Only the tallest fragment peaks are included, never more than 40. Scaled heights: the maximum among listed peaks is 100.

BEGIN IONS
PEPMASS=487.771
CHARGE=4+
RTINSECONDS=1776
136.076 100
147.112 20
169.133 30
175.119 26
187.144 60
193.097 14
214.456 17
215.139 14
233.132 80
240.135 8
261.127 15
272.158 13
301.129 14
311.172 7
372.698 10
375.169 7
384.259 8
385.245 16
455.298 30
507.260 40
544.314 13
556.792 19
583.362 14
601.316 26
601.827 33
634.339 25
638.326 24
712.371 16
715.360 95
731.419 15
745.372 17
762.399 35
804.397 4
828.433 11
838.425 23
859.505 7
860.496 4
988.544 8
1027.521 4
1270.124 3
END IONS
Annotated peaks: y1 147.11; y6 731.42; y7 859.51; y8 988.54; y9++ 544.31; y10++ 601.83; b4 384.26; b5 455.30; b7 583.36; b17+++ 601.32; Imm-Y 136.08
Assignment: KALAAAGYDVEKNNSRIK, probability 99%
Calculated mass: 1947.0538 Da | Backbone bonds with an ion: 9 of 17 | Neutral mass: 1947.055 Da

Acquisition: Source organism: Mus musculus. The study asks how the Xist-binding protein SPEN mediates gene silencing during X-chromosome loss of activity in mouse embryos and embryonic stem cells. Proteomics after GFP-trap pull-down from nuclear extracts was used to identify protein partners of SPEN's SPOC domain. The sample: material: nuclear extract; extract: GFP-trap immunoprecipitate. The protein sample was treated with trypsin for digestion. Setup: Q Exactive HF-X, HCD.